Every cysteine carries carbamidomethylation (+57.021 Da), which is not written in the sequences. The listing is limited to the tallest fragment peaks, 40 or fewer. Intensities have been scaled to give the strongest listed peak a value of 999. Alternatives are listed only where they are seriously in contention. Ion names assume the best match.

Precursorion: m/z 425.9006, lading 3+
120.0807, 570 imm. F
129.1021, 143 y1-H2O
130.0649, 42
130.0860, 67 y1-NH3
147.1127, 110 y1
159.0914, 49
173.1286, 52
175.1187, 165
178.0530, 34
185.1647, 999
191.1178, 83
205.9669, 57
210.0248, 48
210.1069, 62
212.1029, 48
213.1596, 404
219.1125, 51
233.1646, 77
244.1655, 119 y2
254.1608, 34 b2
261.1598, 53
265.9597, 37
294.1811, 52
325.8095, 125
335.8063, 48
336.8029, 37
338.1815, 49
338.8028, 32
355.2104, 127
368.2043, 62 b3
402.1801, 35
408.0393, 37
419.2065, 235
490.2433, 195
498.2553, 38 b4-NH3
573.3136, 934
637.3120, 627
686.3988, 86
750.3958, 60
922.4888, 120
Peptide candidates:
- RPNFQFLEPK | very likely, 90%
Formula: C60H90N16O15 | Theoretical neutral mass: 1274.6772 Da | Mass error: +2.2 ppm | Bond coverage: 4 of 9 | Taxon: Homo sapiens | Observed mass: 1274.680 Da | Residues whose order the peaks leave open: R1-P2, F4-E8

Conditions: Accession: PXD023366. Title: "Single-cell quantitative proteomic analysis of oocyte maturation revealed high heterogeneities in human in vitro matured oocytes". The sample analysed here came from Homo sapiens. The sample: material: oocyte (single cell); time: metaphase II; treatment: in vitro maturation. Proteolysis was carried out with trypsin. Tandem mass spectra were obtained on Q Exactive HF by means of HCD fragmentation.